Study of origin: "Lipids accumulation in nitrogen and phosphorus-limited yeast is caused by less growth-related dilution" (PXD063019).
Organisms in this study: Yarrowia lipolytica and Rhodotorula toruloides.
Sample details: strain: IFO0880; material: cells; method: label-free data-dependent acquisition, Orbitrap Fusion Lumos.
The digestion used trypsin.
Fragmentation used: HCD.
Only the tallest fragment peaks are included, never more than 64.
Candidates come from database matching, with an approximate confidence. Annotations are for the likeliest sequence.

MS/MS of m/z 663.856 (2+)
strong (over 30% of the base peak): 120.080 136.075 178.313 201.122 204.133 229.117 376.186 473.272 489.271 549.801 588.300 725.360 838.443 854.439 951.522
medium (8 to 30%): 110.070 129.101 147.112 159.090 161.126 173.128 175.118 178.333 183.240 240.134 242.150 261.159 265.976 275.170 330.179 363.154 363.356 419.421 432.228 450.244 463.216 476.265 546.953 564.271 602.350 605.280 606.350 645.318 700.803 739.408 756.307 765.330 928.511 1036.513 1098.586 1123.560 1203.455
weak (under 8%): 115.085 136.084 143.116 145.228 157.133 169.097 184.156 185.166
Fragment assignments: 147.112 is y1+ +K, 204.133 is y2+ +G, 275.170 is y3+ +A, 473.272 is y5+ +PT, 588.300 is y6+ +D, 725.360 is y7+ +H, 838.443 is y8+ +L, 951.522 is y9+ +L, 476.265 is y9++, 1098.586 is y10+ +F, 549.801 is y10++, 606.350 is y11++ +L, 229.117 is b2+ +DL, 376.186 is b3+ +F, 489.271 is b4+ +L, 602.350 is b5+ +L, 739.408 is b6+ +H, 854.439 is b7+ +D, 1123.560 is b10+ +PTA, 129.101 is y1-H2O+, 201.122 is a2+, 261.159 is internal-LF, 110.070 is imm H, 120.080 is imm F
Peptide matches: {"DLFLLHDPTAGK": "very strong"}
Monoisotopic mass: 1325.6980 Da | Backbone bonds with an ion: 10 of 11 | Precursor neutral mass: 1325.697 Da | Specificity: one end was not made by the enzyme